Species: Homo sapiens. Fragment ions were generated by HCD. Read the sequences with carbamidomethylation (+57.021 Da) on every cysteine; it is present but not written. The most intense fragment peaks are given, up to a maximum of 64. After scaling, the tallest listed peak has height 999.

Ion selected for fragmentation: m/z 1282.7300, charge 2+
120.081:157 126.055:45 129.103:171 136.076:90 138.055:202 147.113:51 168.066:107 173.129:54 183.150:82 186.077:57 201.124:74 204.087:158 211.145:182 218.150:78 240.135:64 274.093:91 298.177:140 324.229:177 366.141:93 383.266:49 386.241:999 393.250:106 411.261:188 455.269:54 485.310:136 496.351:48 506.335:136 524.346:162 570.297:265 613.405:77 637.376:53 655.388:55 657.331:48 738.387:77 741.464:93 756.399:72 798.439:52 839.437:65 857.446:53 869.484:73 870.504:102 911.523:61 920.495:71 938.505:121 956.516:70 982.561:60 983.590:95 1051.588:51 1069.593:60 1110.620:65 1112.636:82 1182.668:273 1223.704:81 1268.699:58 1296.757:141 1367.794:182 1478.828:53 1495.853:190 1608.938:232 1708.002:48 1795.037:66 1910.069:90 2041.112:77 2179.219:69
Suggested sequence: SLPLLMDSVIQALAELEQKVPAAK (almost certain, 99%)
Molecular formula: C115H198N28O35S
Mass error: +6.2 ppm
Matched intensity: 78%
Cleavages seen: 20 of 23
Measured neutral mass: 2563.445 Da
Residues whose order the peaks leave open: S1-L2, L13-A14, P21-A22
Fragment ions: y1-H2O at 129.10 | y1 at 147.11 | a2 at 173.13 | int LP-CO at 183.15 | b2 at 201.12 | int LP at 211.15 | y2 at 218.15 | int PAA at 240.14 | b3 at 298.18 | int LPL at 324.23 | a4 at 383.27 | y4 at 386.24 | b4-H2O at 393.25 | b4 at 411.26 | int PLLM at 455.27 | y5 at 485.31 | a5 at 496.35 | b5-H2O at 506.34 | b5 at 524.35 | int PLLMD at 570.30 | y6 at 613.41 | b6-H2O at 637.38 | b6 at 655.39 | int PLLMDS at 657.33 | y7 at 741.46 | b8-H2O at 839.44 | b8 at 857.45 | y8 at 870.50 | b9-H2O at 938.51 | b9 at 956.52 | y9 at 983.59 | b10-H2O at 1051.59 | b10 at 1069.59 | y10 at 1112.64 | y22++ at 1182.67 | b12 at 1268.70 | y12 at 1296.76 | y13 at 1367.79 | y14-NH3 at 1478.83 | y14 at 1495.85 | y15 at 1608.94 | y16 at 1708.00 | y17 at 1795.04 | y18 at 1910.07 | y19 at 2041.11 | b20 at 2179.22